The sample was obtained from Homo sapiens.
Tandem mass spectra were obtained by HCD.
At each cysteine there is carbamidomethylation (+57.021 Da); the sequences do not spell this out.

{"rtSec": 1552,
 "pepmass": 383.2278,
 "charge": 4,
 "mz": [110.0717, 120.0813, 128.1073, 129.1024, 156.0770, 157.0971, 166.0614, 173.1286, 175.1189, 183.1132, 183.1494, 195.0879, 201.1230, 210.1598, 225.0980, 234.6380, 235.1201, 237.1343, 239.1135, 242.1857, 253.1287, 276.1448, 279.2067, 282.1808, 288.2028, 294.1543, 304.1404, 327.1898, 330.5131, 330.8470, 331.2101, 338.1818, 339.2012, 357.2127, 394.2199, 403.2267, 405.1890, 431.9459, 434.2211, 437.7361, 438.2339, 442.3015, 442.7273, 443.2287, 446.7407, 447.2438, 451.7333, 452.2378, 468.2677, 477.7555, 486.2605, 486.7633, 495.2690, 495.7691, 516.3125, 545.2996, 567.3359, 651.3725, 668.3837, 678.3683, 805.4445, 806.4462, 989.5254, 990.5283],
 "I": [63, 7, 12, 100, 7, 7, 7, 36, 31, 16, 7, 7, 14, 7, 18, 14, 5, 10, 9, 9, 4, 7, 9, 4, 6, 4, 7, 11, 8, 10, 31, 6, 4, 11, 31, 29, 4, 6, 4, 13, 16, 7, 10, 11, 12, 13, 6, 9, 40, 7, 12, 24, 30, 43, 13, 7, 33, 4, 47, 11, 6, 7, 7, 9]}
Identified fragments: y1 +R at 175.1189 | y3 +GV at 331.2101 | y4 +H at 468.2677 | y4^2 at 234.6380 | y5 +V at 567.3359 | y6 +T at 668.3837 | y7 +H at 805.4445 | y7^2 at 403.2267 | y8^2 +S at 446.7407 | y9 +P at 989.5254 | y9^2 at 495.2690 | y9^3 at 330.5131 | b2 +LK at 242.1857 | b4 +VT at 442.3015 | y7-18^2 at 394.2199 | y8-18^2 at 437.7361 | y8-17^2 at 438.2339 | y9-18^2 at 486.2605 | internal-GV-28 at 129.1024 | internal-GV at 157.0971 | internal-VT-28 at 173.1286 | internal-VT-18 at 183.1132 | internal-HG at 195.0879 | internal-VT at 201.1230 | internal-SH at 225.0980 | internal-VH at 237.1343 | internal-HT at 239.1135 | internal-VHG at 294.1543 | internal-HTV at 338.1818 | immonium H at 110.0717 | y9^3 M+1 at 330.8470 | y8^2 M+1 at 447.2438
Sequence: LKVTVPSHTVHGVR
Match confidence: secure
Chemical formula: C68H116N22O18
Precursor error: -1.1 ppm
Neutral mass: 1528.882 Da
Stretches of unproven order: L1-K2, V3-T4, G12-V13